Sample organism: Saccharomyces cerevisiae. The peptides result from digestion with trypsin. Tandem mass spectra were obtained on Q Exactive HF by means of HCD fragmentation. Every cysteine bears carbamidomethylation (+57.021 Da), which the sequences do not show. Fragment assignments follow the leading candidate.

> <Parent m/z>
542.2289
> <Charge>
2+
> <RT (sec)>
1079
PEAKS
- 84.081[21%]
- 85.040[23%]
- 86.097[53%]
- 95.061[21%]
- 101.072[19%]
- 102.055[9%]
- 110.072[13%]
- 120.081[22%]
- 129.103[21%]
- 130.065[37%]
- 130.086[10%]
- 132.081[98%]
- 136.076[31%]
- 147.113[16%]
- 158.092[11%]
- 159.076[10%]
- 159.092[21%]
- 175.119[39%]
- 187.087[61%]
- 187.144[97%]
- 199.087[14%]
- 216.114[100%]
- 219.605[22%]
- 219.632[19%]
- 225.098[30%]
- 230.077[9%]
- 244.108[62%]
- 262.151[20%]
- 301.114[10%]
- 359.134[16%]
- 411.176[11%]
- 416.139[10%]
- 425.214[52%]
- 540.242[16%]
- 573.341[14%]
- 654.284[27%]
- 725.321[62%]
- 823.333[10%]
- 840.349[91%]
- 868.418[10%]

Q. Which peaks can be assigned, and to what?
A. 175.119 is y1, 262.151 is y2, 425.214 is y3, 540.242 is y4, 654.284 is y5, 725.321 is y6, 840.349 is y7, 244.108 is b2, 359.134 is b3, 158.092 is y1-NH3, 216.114 is a2, 230.077 is int ND, 301.114 is int DAN, 416.139 is int DAND, 136.076 is immonium Y, 159.092 is immonium W

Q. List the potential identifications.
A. GWDANDYSR (prob. 0.99)

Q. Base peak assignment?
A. m/z 216.114 corresponds to a2, i.e. the first 2 residues (GW), charge 1+, minus CO.